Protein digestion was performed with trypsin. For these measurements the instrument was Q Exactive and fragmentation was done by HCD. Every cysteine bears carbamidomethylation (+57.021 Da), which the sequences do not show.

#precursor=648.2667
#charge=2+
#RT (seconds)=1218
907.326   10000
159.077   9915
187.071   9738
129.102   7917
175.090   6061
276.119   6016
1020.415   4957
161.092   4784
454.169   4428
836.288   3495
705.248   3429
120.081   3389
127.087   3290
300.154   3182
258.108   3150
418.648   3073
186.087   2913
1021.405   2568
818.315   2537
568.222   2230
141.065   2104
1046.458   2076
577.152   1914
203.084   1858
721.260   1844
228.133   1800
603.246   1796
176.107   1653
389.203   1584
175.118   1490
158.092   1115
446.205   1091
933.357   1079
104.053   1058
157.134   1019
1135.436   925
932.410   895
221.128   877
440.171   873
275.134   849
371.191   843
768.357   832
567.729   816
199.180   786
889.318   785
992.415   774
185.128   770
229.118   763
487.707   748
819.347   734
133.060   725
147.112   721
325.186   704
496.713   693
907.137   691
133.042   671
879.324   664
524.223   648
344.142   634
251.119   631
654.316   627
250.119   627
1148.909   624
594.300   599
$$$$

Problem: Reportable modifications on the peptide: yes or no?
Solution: Yes. Reportable: deamidation on N10.

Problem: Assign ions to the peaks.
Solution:
| m/z | ion |
|---|---|
| 161.092 | y2 +AA |
| 276.119 | y3 +N[Deamidated] |
| 389.203 | y4 +L |
| 203.084 | b2 +AM |
| 446.205 | b4 +KD |
| 721.260 | b6 +DC |
| 836.288 | b7 +D |
| 418.648 | b7^2 |
| 907.326 | b8 +A |
| 454.169 | b8^2 |
| 1020.415 | b9 +L |
| 1135.436 | b10 +N[Deamidated] |
| 568.222 | b10^2 |
| 258.108 | y3-H2O |
| 371.191 | y4-H2O |
| 889.318 | b8-H2O |
| 175.090 | a2 |
| 992.415 | a9 |
| 300.154 | internal DAL |
| 104.053 | imm. M |
| 133.042 | imm. C(cam) |

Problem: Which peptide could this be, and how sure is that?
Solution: AMKDDCDALN[Deamidated]AA, probability 0.98

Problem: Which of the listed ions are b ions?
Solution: b2, b4, b6, b7, b8, b9 and b10.